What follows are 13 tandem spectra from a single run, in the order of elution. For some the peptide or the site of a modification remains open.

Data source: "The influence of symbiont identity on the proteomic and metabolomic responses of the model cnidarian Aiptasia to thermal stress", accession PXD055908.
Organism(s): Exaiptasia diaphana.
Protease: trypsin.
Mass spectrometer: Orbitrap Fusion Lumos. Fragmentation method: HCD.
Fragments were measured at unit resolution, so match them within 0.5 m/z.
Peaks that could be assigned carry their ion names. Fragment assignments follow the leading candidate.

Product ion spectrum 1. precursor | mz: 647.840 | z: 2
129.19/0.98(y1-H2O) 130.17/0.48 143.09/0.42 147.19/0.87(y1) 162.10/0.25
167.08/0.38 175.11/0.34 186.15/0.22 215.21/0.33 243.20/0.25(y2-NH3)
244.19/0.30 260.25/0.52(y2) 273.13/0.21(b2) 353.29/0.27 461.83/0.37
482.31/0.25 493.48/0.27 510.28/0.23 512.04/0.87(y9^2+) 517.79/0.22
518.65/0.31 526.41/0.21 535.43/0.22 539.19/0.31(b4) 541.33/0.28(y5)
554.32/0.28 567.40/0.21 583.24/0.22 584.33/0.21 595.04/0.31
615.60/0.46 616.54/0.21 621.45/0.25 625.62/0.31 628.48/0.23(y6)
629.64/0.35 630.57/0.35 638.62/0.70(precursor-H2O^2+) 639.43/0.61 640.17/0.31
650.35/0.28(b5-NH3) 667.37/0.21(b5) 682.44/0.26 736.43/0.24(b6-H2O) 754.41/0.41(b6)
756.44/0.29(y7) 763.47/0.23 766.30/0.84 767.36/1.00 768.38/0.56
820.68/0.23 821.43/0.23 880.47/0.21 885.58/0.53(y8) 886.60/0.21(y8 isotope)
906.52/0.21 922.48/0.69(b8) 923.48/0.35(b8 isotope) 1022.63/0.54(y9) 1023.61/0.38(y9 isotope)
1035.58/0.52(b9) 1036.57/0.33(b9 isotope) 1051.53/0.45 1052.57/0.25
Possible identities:
1. (+57.02)-SQHEQSPAIIK (low, 60%)

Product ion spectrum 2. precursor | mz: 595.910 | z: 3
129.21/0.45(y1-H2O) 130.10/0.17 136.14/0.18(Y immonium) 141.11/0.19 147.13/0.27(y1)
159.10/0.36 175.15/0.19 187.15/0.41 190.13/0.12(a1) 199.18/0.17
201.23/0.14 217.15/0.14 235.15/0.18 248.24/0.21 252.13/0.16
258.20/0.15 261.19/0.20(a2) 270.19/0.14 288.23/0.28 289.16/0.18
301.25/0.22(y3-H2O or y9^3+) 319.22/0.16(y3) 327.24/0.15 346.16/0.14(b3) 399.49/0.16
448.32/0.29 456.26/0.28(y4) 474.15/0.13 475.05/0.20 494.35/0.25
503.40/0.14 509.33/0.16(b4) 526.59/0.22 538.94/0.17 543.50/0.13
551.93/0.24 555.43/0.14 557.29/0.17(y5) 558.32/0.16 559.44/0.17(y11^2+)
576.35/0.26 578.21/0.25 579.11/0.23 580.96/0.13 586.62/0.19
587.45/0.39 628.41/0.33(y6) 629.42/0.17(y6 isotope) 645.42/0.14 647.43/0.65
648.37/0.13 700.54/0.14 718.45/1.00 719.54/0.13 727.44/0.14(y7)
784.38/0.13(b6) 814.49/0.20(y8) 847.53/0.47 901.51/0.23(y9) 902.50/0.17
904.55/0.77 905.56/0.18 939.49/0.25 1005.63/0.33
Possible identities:
1. (+57.02)-C(+57.02)AGYC(+57.02)DTSSVATHGDK (moderate, 70%)

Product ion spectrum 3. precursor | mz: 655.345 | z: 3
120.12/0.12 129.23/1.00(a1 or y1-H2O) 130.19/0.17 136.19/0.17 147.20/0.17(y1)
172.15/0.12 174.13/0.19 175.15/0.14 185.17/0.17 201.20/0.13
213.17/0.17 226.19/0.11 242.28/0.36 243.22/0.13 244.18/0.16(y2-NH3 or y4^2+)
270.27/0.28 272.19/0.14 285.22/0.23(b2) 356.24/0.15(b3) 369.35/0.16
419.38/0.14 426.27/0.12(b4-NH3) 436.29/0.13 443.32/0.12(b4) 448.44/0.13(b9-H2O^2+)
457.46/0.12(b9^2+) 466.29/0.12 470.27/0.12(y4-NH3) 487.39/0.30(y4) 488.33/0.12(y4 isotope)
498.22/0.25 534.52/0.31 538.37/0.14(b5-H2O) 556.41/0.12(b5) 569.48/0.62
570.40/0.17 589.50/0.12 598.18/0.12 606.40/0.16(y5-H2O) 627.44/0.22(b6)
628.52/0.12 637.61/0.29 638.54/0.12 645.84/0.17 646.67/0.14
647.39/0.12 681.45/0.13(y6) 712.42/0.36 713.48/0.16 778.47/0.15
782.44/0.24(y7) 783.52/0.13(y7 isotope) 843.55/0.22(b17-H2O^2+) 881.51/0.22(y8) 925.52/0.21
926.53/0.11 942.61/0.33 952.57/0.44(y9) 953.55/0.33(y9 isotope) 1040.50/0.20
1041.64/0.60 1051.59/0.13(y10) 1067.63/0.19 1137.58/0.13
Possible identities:
1. (+57.02)-VQASLAANTVAVTGHPENK (moderate, 75%)

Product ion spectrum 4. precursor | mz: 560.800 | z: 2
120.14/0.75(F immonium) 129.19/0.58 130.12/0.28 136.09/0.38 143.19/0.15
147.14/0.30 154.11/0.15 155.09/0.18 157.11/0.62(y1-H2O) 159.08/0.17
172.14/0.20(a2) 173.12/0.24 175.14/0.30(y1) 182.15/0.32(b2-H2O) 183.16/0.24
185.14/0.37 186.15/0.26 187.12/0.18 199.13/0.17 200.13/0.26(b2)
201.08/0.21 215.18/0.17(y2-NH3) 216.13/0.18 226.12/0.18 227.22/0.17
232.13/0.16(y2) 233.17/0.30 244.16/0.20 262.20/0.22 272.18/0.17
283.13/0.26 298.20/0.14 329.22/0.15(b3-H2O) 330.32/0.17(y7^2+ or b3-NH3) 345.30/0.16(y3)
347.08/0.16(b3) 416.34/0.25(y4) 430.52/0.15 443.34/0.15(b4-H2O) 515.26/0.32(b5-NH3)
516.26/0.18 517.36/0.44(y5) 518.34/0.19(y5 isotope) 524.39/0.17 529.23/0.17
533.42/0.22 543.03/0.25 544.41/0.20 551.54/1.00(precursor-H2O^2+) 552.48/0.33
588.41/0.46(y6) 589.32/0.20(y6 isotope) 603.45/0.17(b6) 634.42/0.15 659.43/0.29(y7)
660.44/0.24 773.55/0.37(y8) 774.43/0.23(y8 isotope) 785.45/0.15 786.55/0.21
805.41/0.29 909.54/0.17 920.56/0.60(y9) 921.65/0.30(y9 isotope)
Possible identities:
1. QAFNAATAIGR with an M+1 precursor (very high, 99%)

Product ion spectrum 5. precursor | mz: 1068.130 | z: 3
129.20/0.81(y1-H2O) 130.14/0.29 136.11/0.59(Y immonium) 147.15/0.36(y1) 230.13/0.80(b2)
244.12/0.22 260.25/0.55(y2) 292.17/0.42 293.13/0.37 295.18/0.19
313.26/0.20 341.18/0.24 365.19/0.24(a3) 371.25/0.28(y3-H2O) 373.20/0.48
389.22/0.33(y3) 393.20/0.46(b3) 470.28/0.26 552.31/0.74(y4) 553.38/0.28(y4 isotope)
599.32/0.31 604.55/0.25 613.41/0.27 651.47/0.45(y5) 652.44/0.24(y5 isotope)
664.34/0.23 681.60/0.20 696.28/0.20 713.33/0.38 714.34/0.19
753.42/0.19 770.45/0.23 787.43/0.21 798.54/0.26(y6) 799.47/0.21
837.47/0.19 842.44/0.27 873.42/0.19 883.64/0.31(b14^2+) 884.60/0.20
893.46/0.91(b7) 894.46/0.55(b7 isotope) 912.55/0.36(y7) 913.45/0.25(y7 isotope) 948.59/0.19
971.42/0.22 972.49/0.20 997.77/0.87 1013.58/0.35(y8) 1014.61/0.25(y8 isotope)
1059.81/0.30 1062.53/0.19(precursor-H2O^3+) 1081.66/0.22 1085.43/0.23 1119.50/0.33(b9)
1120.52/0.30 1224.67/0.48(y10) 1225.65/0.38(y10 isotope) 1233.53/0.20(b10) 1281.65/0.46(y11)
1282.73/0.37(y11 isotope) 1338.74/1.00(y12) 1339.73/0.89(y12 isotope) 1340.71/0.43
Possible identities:
1. (+57.02)-GDYKPC(+57.02)DPENEENC(+57.02)VGGPNTNFVYEIK (moderate, 70%)

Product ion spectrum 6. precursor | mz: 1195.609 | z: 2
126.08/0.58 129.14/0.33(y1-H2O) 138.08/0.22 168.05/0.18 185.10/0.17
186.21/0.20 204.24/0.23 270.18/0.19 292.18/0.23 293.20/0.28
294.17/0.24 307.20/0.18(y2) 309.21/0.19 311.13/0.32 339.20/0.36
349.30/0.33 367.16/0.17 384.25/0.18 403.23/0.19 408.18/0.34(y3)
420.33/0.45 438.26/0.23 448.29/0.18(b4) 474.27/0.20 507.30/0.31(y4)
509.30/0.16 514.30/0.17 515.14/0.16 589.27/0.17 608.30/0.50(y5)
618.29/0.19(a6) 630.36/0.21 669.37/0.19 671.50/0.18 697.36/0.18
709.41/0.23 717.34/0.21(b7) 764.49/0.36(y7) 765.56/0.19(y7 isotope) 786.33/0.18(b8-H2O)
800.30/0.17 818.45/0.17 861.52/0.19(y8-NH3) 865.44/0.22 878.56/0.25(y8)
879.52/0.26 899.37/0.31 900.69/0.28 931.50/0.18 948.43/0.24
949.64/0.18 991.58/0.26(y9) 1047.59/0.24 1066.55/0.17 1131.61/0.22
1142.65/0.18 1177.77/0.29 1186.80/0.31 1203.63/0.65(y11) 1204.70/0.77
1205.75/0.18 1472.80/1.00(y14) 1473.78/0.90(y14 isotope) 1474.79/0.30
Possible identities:
1. VYQGPTASIPATPDLNGVTVTC(+57.02)K with an M+1 precursor (very high, 99%)

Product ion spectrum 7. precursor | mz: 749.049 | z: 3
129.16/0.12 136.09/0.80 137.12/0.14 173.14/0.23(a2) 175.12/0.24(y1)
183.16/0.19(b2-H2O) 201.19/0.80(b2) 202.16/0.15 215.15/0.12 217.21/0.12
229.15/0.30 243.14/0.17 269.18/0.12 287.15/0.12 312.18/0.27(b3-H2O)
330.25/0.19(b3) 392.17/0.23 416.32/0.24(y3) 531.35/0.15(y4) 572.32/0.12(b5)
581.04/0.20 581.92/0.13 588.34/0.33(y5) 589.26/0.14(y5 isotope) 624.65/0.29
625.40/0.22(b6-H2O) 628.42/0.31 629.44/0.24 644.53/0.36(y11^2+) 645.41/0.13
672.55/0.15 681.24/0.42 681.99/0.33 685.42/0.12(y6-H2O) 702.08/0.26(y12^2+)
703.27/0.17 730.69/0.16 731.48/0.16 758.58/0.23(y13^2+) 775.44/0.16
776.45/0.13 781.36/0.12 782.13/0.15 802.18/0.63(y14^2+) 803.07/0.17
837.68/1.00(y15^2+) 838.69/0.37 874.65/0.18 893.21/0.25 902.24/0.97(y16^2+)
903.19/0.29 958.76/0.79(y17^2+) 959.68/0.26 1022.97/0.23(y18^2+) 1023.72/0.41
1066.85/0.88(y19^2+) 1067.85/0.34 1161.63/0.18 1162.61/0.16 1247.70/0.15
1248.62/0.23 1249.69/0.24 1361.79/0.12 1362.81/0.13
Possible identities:
1. ISELEASIDSLRVEN(+0.98)GDLQR (high, 95%)

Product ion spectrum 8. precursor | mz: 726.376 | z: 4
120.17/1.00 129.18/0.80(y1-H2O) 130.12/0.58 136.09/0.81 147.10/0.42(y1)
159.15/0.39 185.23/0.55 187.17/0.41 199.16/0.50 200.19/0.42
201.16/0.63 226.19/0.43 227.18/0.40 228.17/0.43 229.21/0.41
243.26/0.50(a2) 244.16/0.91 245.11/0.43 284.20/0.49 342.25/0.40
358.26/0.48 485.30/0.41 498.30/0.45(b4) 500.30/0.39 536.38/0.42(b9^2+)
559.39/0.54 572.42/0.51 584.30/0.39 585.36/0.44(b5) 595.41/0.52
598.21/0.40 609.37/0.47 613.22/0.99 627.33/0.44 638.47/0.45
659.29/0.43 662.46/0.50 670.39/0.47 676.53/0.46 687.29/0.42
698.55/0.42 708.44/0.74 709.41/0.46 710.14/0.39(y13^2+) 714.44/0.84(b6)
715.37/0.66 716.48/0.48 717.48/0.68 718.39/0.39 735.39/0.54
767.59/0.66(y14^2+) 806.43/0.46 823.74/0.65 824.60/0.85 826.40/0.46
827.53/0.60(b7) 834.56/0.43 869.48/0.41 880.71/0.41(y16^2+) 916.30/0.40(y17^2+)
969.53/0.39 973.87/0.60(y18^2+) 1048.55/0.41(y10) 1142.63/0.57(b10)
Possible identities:
1. NRLNSELEDAIIDLEKATTNNSALEK with an M+1 precursor (very high, 99%)

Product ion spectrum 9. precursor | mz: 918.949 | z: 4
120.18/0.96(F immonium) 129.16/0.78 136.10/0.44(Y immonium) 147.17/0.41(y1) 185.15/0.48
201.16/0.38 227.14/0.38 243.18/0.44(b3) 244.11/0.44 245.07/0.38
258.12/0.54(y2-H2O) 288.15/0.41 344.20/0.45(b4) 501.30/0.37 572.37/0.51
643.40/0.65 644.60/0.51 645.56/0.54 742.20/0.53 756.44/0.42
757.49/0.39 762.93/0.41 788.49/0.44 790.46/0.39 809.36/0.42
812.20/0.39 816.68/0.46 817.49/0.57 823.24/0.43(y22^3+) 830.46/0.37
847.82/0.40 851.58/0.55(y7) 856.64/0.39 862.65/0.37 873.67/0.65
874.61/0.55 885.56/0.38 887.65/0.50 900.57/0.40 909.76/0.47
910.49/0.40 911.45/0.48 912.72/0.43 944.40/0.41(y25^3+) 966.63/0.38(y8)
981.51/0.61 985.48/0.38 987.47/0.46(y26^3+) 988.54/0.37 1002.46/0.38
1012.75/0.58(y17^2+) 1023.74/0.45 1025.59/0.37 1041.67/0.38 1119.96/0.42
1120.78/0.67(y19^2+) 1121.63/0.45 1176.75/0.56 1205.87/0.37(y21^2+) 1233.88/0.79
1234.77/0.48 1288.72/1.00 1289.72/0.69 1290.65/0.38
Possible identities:
1. GGQTGEALEDFTGGLSESYDLKKPPEDLFAIMQ(+0.98)K (moderate, 70%)
2. GGQTGEALEDFTGGLSESYDLKKPPEDLFAIMQK with an M+1 precursor (very low, 20%)
Either deamidation, or the instrument picked a heavier isotope.

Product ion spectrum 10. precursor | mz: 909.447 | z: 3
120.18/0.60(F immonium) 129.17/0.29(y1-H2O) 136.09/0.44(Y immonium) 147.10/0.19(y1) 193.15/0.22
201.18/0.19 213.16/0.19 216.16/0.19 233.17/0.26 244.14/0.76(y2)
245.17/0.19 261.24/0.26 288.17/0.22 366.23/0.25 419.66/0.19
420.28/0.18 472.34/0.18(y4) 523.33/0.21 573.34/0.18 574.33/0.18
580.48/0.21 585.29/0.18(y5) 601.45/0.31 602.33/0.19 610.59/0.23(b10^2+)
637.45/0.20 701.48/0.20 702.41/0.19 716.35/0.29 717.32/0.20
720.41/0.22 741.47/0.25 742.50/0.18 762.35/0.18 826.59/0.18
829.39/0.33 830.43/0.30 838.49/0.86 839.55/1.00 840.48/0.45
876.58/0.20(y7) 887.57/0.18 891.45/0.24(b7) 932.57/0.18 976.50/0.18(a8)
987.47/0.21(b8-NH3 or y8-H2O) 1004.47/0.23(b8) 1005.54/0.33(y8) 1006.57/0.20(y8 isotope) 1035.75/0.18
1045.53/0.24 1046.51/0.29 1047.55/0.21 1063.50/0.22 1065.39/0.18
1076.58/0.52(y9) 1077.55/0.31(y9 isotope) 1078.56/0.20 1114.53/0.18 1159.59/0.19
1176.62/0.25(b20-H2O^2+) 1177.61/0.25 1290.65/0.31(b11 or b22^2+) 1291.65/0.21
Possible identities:
1. (+57.02)-KDDPYTNLNTAFNVAEQYLDIPK (low, 45%)
2. KD(+57.02)DPYTNLNTAFNVAEQYLDIPK (very low, 15%)
3. KDD(+57.02)PYTNLNTAFNVAEQYLDIPK (very low, 10%)
The peaks do not settle the modification site.

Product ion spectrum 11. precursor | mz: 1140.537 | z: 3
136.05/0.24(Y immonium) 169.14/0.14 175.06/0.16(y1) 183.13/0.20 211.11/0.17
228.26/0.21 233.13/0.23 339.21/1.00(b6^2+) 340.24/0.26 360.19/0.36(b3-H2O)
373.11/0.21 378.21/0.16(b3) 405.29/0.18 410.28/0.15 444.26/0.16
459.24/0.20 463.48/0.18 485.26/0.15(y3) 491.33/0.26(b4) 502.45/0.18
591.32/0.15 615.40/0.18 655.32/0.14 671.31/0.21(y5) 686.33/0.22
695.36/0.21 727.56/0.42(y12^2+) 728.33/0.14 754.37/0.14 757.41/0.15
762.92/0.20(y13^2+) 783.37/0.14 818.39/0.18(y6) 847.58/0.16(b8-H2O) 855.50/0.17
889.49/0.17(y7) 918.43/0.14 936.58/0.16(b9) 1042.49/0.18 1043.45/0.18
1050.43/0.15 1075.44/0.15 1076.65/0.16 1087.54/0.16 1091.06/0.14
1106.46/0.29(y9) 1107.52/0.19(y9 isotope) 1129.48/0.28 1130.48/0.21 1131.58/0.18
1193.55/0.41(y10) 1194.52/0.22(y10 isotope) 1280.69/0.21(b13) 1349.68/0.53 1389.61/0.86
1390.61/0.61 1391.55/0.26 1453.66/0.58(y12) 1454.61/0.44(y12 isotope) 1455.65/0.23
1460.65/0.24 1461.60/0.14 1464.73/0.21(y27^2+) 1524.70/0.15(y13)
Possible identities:
1. YTIIVSSTASDAAPLQYLAPYSGC(+57.02)AM(+15.99)GEYFR with an M+1 precursor (high, 90%)

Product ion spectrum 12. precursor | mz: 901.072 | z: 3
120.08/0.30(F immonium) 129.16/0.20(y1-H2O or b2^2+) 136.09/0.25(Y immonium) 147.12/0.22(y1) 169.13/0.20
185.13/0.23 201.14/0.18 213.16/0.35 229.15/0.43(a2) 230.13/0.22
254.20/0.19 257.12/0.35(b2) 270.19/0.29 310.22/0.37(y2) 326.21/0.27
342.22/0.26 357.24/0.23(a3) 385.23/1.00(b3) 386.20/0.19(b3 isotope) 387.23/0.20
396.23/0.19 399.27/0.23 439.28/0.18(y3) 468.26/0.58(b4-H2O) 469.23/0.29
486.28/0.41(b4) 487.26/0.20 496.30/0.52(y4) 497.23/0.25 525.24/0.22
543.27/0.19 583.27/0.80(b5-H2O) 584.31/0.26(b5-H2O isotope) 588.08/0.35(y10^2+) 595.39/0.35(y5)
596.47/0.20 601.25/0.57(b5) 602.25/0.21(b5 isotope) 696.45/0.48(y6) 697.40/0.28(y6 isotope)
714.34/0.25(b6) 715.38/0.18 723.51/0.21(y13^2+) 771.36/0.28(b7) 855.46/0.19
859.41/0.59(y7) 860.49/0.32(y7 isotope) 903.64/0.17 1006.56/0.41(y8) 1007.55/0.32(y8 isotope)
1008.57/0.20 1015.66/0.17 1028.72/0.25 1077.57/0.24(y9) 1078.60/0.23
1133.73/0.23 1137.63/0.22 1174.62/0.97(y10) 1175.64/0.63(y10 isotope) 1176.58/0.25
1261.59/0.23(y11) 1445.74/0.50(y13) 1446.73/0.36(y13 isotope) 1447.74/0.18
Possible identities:
1. C(+39.99)LQTDLGSGPDEPSSPAFYTVGEYK (moderate, 70%)

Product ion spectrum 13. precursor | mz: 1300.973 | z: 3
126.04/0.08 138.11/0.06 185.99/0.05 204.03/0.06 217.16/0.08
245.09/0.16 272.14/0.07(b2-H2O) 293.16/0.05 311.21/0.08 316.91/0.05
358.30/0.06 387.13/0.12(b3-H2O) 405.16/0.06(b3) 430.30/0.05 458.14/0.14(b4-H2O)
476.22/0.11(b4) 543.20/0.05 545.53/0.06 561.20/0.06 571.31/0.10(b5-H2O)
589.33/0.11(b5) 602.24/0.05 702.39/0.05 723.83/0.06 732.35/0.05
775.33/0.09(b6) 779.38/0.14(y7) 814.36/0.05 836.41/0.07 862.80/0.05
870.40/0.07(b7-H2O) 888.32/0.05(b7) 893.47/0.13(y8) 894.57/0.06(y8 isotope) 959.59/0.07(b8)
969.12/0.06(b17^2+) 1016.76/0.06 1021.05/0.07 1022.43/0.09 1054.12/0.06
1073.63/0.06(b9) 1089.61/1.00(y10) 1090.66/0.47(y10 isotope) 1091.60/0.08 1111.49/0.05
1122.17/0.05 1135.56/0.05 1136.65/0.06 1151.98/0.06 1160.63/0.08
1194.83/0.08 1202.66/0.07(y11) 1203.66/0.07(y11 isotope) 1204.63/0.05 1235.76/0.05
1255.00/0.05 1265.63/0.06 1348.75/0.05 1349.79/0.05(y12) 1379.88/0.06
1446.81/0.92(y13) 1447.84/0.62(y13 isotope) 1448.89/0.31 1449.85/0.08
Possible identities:
1. EC(+57.02)DAIWLANQNHSALVNDTTTVPFLPVNPAFTSTR with an M+1 precursor (high, 90%)